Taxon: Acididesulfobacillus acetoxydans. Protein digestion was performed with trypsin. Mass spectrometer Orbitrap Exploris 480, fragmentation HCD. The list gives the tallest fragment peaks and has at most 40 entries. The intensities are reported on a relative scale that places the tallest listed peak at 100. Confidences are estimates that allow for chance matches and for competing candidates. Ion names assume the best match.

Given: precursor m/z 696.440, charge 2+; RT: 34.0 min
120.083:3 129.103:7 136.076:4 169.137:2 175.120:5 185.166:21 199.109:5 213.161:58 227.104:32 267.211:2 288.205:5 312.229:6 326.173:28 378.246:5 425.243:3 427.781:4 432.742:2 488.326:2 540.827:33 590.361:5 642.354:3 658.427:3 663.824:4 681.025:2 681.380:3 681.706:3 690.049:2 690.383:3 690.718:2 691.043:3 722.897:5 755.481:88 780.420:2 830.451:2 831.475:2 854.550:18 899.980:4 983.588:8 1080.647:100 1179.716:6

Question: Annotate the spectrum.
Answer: y1 175.120 | a2 185.166 | int PE-CO 199.109 | b2 213.161 | int PE 227.104 | b3 312.229 | int VPE 326.173 | y7++ 378.246 | int VPEV 425.243 | y8++ 427.781 | y4 488.326 | y10++ 540.827 | y11++ 590.361 | y6 658.427 | y7 755.481 | y8 854.550 | y9 983.588 | y10 1080.647 | y11 1179.716

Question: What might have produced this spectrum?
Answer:
  VLVPEVPGLIVTR | confident, 99%

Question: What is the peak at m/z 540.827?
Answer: Assignment for m/z 540.827: y10++, i.e. the last 10 residues (PEVPGLIVTR), charge 2+.

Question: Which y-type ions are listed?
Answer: y1, y4, y6, y7, y8, y9, y10 and y11.

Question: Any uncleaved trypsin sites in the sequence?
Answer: Missed cleavages: none.

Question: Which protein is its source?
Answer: HPr kinase/phosphorylase (hprK, A0A8S0Y2Z1), residues 76 to 88; number of other genes with the same peptide: 1.